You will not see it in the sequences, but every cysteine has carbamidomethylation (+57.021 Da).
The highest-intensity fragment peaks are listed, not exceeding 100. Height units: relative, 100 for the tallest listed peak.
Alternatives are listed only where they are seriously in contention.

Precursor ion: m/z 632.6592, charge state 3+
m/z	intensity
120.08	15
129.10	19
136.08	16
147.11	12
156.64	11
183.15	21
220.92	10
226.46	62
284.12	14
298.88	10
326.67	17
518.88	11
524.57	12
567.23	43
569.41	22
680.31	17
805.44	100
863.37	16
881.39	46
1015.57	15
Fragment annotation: F immonium (120.08), y1-18 (129.10), y1 (147.11), b5^2 (284.12), b5 (567.23), b6 (680.31), y7 (805.44), b8-18 (863.37), b8 (881.39), y9 (1015.57)
Top hit: HDAGWISNPLPVDFLSK, 90%
PTMs: none
Explained intensity: 61%
Bond coverage: 5 of 16
Measured neutral mass: 1894.956 Da

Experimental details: Recorded for this sample: organism: Mycobacterium smegmatis; material: cell lysate immunoprecipitate; treatment: anti-FLAG pull-down; time: 12 h growth. The sample was digested using trypsin. Instrument: orbitrap, HCD.